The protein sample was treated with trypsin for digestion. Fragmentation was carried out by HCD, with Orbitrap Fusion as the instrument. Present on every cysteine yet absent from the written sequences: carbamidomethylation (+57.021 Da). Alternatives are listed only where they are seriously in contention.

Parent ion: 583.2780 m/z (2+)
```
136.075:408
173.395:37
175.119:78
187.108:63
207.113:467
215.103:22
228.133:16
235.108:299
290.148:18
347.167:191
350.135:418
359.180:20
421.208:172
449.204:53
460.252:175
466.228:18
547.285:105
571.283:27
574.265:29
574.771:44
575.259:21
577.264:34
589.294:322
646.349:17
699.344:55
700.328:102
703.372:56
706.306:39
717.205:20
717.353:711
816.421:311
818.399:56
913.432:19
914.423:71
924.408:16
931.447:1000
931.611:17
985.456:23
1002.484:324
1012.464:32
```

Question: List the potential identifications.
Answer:
1. YADVQEIGDR - 0.99

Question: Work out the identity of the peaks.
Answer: 136.08 Imm-Y, 175.12 y1, 187.11 int. DV-CO, 207.11 a2, 215.10 int. DV, 228.13 int. VQ, 235.11 b2, 290.15 y2, 347.17 y3, 350.14 b3, 359.18 y6^2+, 421.21 a4, 449.20 b4, 460.25 y4, 466.23 y8^2+, 571.28 y5-H2O, 574.77 parent-NH3^2+, 577.26 b5, 589.29 y5, 699.34 y6-H2O, 700.33 y6-NH3, 706.31 b6, 717.35 y6, 816.42 y7, 913.43 y8-H2O, 914.42 y8-NH3, 931.45 y8, 985.46 y9-NH3, 1002.48 y9
Looks chimeric with: AYNDGVGSLDR/2 at m/z 583.78, with 547.29 y5, 646.35 y6, 703.37 y7, 818.40 y8